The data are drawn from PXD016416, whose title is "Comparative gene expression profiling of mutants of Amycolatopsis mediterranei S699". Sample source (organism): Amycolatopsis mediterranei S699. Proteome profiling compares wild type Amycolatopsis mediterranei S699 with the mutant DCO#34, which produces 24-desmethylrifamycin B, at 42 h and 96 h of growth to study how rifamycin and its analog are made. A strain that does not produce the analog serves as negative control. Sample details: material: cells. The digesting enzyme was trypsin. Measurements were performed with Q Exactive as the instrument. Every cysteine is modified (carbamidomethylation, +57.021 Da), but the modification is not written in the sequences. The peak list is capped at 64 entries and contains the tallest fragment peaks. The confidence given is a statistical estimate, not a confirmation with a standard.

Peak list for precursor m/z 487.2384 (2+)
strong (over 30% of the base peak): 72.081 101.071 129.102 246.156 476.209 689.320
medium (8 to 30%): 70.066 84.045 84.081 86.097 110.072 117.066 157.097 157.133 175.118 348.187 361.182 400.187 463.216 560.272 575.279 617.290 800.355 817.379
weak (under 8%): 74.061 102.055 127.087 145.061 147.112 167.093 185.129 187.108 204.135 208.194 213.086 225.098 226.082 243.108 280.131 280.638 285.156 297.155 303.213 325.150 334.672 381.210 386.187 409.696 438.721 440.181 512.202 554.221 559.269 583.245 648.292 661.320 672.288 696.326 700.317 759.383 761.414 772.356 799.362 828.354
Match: GVQNVDDAR (very high, 99%)
Mods: none
Mass error: -0.2 ppm
Share of listed intensity explained: 63%
Bonds covered: 7 of 8
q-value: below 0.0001
Protein: L-lactate dehydrogenase (RAM_10735, A0A9R0NU08)
Observed mass: 972.462 Da
Residues whose order the peaks leave open: G1-V2
Fragment annotation:
* 72.081 = immonium V
* 84.045 = immonium Q-17
* 101.071 = immonium Q
* 129.102 = a2
* 157.097 = b2
* 175.118 = y1
* 243.108 = int(QN)
* 246.156 = y2
* 285.156 = b3
* 361.182 = y3
* 400.187 = y7-18^2
* 476.209 = y4
* 575.279 = y5
* 672.288 = y6-17
* 689.320 = y6
* 799.362 = b8
* 800.355 = y7-17
* 817.379 = y7